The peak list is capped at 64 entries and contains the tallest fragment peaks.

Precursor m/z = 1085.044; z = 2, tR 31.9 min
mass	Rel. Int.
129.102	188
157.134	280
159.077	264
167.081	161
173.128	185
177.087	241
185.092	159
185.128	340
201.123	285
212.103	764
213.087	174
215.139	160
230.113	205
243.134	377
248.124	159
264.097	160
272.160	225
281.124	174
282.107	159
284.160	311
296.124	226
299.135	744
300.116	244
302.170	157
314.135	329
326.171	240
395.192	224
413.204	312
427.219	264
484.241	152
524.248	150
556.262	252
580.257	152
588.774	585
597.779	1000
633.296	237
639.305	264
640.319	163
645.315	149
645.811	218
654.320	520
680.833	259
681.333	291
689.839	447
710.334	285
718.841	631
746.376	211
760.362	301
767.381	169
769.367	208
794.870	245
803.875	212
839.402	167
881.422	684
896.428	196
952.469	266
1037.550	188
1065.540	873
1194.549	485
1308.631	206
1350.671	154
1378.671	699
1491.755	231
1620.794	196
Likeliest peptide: IAPNSPSRQNPSEIETSIASA
Probability correct: 0.90
Alternative assignments: none found
PTMs: none
Molecular formula: C90H149N27O35
Explained intensity: 41%
Bond coverage: 7 of 20
Source protein: 40S ribosomal protein S7 (AA0117_g4813, A0A177DCQ1)
Location: 9-29
Specificity: one end was not made by the enzyme
Residues whose order the peaks leave open: I1-A2, P3-N10, P11-E13, T16-I18, S20-A21
Annotated peaks: a2 at 157.134, y2-H2O at 159.077, y2 at 177.087, b2 at 185.128, y3-H2O at 230.113, y3 at 248.124, int. SIA at 272.160, int. PNS-H2O at 281.124, int. TSI-H2O at 284.160, int. PSE-H2O at 296.124, int. PNS at 299.135, int. TSI at 302.170, int. PSE at 314.135, int. PSEI at 427.219, int. PSEIE at 556.262, b13-H2O 2+ at 680.833, b13-H2O 2+ isotope at 681.333, b13 2+ at 689.839, b14 2+ at 746.376, b17-NH3 2+ at 896.428, a10 at 1037.550, b10 at 1065.540, a13 at 1350.671, b13 at 1378.671, b14 at 1491.755, b15 at 1620.794

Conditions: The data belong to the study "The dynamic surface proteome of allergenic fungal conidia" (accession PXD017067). Sample conditions: organism: Alternaria alternata; material: resting conidia. Proteolysis was carried out with trypsin. Run on Q Exactive.